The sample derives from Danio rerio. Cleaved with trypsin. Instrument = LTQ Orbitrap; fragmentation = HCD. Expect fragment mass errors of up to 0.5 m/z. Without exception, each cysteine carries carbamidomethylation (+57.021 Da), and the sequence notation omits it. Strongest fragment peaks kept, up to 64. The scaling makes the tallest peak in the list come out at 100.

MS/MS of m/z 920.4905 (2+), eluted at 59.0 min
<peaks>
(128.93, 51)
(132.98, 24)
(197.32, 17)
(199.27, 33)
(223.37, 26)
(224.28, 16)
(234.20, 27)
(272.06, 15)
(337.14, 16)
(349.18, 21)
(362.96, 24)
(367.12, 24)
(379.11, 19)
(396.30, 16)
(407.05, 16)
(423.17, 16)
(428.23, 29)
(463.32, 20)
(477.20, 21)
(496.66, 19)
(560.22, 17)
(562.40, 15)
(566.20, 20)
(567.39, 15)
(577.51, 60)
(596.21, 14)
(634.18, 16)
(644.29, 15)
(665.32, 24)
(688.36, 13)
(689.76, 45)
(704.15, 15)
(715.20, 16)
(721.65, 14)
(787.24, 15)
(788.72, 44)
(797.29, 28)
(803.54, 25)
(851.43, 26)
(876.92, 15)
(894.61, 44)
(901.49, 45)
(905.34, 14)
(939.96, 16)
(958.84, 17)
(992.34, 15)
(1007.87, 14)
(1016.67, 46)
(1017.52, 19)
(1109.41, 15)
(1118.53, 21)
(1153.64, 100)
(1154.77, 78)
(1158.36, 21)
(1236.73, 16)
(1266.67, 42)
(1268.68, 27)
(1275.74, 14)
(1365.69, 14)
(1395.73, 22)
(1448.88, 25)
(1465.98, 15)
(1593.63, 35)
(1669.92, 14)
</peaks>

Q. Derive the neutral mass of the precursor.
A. In daltons, 1838.966, from (m/z − 1.00728) × 2.

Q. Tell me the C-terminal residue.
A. R = arginine.

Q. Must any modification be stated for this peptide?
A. Modifications to report: none.

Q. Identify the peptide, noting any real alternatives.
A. {"MDKAQIHDIVLVGGSTR": "99%"}

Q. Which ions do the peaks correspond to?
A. y(3) at 362.96, b(4)-H2O at 428.23, y(5) at 477.20, y(11) 2+ at 577.51, y(12) 2+ at 634.18, y(8) at 788.72, y(9) at 901.49, y(10) at 1016.67, y(10) iso1 at 1017.52, y(11) at 1153.64, y(11) iso1 at 1154.77, y(12) at 1266.67, y(14) at 1465.98, y(15) at 1593.63

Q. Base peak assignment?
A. m/z 1153.64, ion y(11), the last 11 residues (HDIVLVGGSTR), charge 1+.